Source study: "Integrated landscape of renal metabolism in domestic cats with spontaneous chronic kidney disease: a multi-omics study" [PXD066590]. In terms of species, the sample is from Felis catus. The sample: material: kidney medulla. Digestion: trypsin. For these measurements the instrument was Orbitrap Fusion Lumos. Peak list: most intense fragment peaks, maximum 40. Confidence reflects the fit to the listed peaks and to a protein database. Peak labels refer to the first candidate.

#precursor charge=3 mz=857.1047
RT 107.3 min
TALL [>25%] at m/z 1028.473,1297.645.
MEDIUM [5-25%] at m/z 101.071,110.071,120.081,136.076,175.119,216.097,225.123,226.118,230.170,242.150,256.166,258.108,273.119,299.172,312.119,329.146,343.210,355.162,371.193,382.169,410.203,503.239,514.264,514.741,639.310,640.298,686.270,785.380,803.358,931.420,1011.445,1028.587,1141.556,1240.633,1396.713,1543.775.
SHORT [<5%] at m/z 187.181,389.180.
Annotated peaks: 101.071 -> imm Q, 110.071 -> imm H, 120.081 -> imm F, 136.076 -> imm Y, 175.119 -> y1, 216.097 -> internal-SQ, 225.123 -> b2-NH3, 226.118 -> internal-PQ, 242.150 -> b2, 256.166 -> internal-VGV, 258.108 -> internal-QE, 273.119 -> internal-SQG, 299.172 -> internal-QGL, 329.146 -> internal-QEA, 343.210 -> y3, 371.193 -> b3, 389.180 -> internal-PQY, 503.239 -> y4, 514.741 -> y8^2, 640.298 -> y5, 686.270 -> internal-PQYHC[Carbamidomethyl], 785.380 -> b8, 803.358 -> y6, 931.420 -> y7, 1011.445 -> y8-NH3, 1028.473 -> y8, 1141.556 -> y9, 1240.633 -> y10, 1297.645 -> y11, 1396.713 -> y12, 1543.775 -> y13
Ranked matches: {"IQEAASQGLQFVGVIPQYHC[Carbamidomethyl]PAR": "very strong, 99%"}
Calculated mass: 2568.2907 Da
Precursor error: +0.6 ppm
Intensity explained: 88%
Organism: Felis catus
Order not fixed by the main ion series: I1-Q2, A4-G8, L9-Q10, P21-A22